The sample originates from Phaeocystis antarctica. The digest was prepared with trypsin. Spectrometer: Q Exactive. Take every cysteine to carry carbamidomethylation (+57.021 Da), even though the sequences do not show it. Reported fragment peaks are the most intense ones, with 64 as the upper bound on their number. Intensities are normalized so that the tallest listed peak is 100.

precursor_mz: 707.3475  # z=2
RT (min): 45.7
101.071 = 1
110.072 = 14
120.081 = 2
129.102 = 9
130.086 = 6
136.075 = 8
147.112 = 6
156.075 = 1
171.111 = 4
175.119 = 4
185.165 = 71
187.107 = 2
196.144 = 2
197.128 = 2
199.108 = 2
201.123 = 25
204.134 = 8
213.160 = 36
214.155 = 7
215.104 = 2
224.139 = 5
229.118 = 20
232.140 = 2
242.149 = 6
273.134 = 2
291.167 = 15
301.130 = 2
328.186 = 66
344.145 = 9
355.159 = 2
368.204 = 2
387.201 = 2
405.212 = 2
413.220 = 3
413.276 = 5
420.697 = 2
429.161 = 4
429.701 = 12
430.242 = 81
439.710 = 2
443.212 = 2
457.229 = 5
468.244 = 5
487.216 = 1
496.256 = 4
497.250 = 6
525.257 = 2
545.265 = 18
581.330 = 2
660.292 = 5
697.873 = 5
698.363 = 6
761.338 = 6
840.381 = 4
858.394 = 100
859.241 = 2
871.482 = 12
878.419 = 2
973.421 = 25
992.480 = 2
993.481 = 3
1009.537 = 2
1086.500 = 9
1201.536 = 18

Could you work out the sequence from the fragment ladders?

With a charge of 2+, the precursor at m/z 707.3475 amounts to 1412.680 Da as a neutral molecule.

y series (read from the C-terminus; start 19.018, water plus a proton):
y1 175.119: +156.101 = R
y2 232.140: +57.021 = G
y4 430.242: +198.102 = a gap that may be P + T (this step gives no order)
y5 545.265: +115.023 = D
y6 660.292: +115.027 = D
y7 761.338: +101.046 = T
y8 858.394: +97.056 = P
y9 973.421: +115.027 = D
y10 1086.500: +113.079 = L/I
y11 1201.536: +115.036 = D
Whole peptide (MH+) minus the last y ion: 212.15 = a gap that may be L/I + V (this step gives no order)

b ladder as read from the N-terminus, with a proton (1.007) as the base:
b2 213.160: +212.153 = a gap that may be L/I + V (this step gives no order)
b3 328.186: +115.026 = D

These steps get as far as [212.153]DLDPTDD[198.102]GR, leaving the gaps open. Leu and Ile weigh the same, so both are written L.

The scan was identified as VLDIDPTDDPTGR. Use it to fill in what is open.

212.153 = VL (calculated 212.152)
198.102 = PT (calculated 198.100)
The whole peptide comes to 1412.678 Da, against 1412.680 measured.

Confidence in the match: near certain, 99%
Peak identities:
175.12 y1+
232.14 y2+
430.24 y4+
545.27 y5+
660.29 y6+
761.34 y7+
858.39 y8+
429.70 y8++
973.42 y9+
487.22 y9++
1086.50 y10+
1201.54 y11+
213.16 b2+
328.19 b3+
413.22 y4-NH3+
840.38 y8-H2O+
420.70 y8-H2O++
185.17 a2+
171.11 internal PT-CO
199.11 internal PT
201.12 internal LD-CO
229.12 internal LD
344.15 internal DID
429.16 internal DPTD
457.23 internal LDID